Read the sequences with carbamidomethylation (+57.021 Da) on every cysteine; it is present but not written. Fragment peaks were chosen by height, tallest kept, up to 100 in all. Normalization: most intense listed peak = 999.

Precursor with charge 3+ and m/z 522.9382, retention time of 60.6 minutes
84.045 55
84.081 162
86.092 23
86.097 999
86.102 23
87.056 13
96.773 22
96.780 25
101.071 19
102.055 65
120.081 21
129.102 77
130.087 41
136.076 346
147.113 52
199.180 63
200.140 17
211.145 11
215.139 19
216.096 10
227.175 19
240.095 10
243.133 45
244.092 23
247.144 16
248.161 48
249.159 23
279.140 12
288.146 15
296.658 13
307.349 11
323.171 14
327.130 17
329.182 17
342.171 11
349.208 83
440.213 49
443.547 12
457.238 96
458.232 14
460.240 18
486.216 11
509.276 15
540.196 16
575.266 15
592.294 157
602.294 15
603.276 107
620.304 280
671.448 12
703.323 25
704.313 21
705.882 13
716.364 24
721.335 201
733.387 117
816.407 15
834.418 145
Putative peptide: KAEQYLLENETTK - 99%
Modified residues: none
Molecular formula: C68H111N17O25
Calculated mass: 1565.7937 Da
Mass error: -0.6 ppm
Cleavages seen: 10 of 12
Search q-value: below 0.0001
From protein: Aspartate aminotransferase (aspC, P00509)
Position in protein: 51-63
Observed mass: 1565.793 Da
Stretches of unproven order: K1-A2, N9-E10
Explained peaks:
84.045: immonium E-H2O
84.081: immonium K-NH3
86.097: immonium L/I
87.056: immonium N
101.071: immonium Q
102.055: immonium E
129.102: y1-H2O
130.087: y1-NH3
136.076: immonium Y
147.113: y1
199.180: int. LL-CO
200.140: b2
215.139: int. LE-CO
216.096: int. EN-CO
227.175: int. LL
243.133: int. LE
244.092: int. EN
248.161: y2
329.182: b3
349.208: y3
440.213: b4-NH3
457.238: b4
460.240: y4-H2O
486.216: int. LENE
575.266: y5-NH3
592.294: y5
602.294: b5-H2O
603.276: b5-NH3
620.304: b5
703.323: y6-H2O
704.313: y6-NH3
716.364: b6-NH3
721.335: y6
733.387: b6
816.407: y7-H2O
834.418: y7

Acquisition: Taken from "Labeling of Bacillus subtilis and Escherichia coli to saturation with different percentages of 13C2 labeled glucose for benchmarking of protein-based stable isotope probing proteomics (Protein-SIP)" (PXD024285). Species in the dataset: Escherichia coli and Bacillus subtilis subsp. subtilis 6051-HGW. Conditions of this sample: strain: K12; material: cells; medium: M9 minimal medium with glucose; treatment: glucose-2-13C labeling; dose: 0% 13C2 glucose (natural abundance). Proteolysis was carried out with trypsin. Tandem mass spectra were obtained on Q Exactive Plus by means of HCD fragmentation.